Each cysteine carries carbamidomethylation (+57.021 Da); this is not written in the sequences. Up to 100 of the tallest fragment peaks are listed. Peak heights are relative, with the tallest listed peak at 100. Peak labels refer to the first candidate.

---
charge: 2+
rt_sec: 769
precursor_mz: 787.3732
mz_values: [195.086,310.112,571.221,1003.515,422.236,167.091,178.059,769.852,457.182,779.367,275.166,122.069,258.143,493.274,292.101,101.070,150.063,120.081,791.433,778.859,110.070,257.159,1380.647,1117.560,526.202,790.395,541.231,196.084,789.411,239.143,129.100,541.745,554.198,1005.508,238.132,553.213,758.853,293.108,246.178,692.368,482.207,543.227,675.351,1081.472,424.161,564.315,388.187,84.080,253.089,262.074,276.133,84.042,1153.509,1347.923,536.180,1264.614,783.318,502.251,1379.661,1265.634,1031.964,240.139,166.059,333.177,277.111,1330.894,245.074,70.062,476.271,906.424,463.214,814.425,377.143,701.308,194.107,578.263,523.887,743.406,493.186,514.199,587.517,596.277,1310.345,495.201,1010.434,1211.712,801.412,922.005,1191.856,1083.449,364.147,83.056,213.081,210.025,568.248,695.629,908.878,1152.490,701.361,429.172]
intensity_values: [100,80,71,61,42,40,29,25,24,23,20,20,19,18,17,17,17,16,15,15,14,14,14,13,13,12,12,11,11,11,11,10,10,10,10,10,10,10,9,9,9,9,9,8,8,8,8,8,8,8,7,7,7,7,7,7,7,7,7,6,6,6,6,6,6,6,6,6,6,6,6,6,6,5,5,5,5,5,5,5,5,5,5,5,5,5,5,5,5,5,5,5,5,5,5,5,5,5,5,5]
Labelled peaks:
275.166 → y2 +QK
422.236 → y3 +F
493.274 → y4 +A
564.315 → y5 +A
692.368 → y6 +Q
791.433 → y7 +V
1003.515 → y9 +PD
502.251 → y9 2+
1117.560 → y10 +N
1264.614 → y11 +F
1379.661 → y12 +D
758.853 → y13 2+ +H
195.086 → b2 +GH
310.112 → b3 +D
457.182 → b4 +F
571.221 → b5 +N
783.318 → b7 +PD
1010.434 → b9 +VQ
1081.472 → b10 +A
541.231 → b10 2+
1152.490 → b11 +A
129.100 → y1-H2O
257.159 → y2-H2O
258.143 → y2-NH3
675.351 → y6-NH3
292.101 → b3-H2O
553.213 → b5-H2O
554.198 → b5-NH3
568.248 → b11-NH3 2+
167.091 → a2
543.227 → a5
778.859 → parent-NH3 2+
253.089 → internal HD
276.133 → internal FQ
377.143 → internal DFN
514.199 → internal HDFN
70.062 → imm(P)
84.080 → imm(K-NH3)
101.070 → imm(Q)
110.070 → imm(H)
120.081 → imm(F)
779.367 → parent-NH3 2+ isotope
Matches:
1. GHDFNPDVQAAFQK - 0.99
Mods: none
Calculated monoisotopic mass: 1572.7321 Da
Error: -0.2 ppm
Precursor neutral mass: 1572.732 Da
Termini: one end was not made by the enzyme

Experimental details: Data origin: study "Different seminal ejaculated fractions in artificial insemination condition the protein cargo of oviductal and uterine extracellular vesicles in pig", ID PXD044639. The sample under study is from Sus scrofa domesticus. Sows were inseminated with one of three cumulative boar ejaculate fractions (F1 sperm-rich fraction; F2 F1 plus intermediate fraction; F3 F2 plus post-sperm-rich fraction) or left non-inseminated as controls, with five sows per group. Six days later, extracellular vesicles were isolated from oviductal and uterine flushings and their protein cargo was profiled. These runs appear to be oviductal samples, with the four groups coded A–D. Sample details: strain: Large White x Landrace crossbred sows; time: day 6 after onset of estrus or insemination; method: Agilent 6550 Q-TOF, reversed-phase C18, positive ESI, auto MS/MS. Proteins were cut into peptides with trypsin. Fragmentation by CID.